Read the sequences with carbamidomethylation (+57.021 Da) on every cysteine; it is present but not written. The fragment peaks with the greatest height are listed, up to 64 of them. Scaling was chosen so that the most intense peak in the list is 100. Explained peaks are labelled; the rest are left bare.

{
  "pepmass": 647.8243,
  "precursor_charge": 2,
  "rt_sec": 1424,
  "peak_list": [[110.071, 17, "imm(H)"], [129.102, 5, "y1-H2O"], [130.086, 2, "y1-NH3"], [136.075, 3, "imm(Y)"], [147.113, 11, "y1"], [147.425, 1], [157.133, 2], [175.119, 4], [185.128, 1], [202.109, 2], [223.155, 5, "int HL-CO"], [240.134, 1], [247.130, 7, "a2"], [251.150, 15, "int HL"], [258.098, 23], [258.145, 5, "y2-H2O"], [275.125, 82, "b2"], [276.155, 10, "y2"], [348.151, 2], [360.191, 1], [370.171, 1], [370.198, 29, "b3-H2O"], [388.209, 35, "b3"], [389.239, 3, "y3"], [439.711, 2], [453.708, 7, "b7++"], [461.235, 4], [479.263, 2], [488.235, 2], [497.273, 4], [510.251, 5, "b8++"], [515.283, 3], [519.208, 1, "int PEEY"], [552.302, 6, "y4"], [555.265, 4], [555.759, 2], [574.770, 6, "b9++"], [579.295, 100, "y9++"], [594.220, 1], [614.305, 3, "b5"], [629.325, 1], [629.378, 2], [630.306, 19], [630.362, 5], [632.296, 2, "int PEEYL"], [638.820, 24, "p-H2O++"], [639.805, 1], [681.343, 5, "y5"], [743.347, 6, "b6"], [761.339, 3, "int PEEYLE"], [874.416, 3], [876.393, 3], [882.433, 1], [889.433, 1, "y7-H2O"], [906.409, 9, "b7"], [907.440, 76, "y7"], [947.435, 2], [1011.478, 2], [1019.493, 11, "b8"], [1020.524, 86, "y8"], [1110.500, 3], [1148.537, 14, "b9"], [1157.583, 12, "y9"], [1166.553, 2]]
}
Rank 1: HHLPEEYLEK [confident, 99%]
Calculated monoisotopic mass: 1293.6354 Da
Measured neutral mass: 1293.634 Da
Stretches of unproven order: P4-E5

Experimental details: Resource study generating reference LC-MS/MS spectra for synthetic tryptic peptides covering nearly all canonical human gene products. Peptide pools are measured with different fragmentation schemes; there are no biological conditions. Conditions of this sample: run type: standard. MS/MS fragmentation: HCD. Source: synthetic peptides.